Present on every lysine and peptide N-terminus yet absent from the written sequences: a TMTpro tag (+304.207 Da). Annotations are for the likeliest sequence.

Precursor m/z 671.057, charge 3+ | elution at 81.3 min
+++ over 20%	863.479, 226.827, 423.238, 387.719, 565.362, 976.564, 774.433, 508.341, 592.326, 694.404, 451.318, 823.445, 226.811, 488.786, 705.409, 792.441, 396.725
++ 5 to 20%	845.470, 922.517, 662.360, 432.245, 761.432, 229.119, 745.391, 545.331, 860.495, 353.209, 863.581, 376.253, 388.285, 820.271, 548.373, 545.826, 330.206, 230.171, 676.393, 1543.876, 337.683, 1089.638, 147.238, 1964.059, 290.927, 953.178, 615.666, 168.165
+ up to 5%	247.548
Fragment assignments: 229.119 int. VE | 376.253 b1+ | 451.318 y1+ | 508.341 y2+ | 565.362 y3+ | 592.326 b3+ | 676.393 y4-H2O+ | 694.404 y4+ | 705.409 b4+ | 774.433 b5-H2O+ | 792.441 b5+ | 823.445 y5+ | 845.470 b6-H2O+ | 863.479 b6+ | 922.517 y6+ | 976.564 b7+ | 1089.638 b8+
Top candidate: ASEISALIVEEGGK - firm
PTMs: only the fixed ones
Elemental formula: C76[13C]14H153N17[15N]4O29
Bond coverage: 12 of 13
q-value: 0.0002
Residues whose order the peaks leave open: S2-E3

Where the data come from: The digest was prepared with trypsin. Instrument | Orbitrap Fusion Lumos.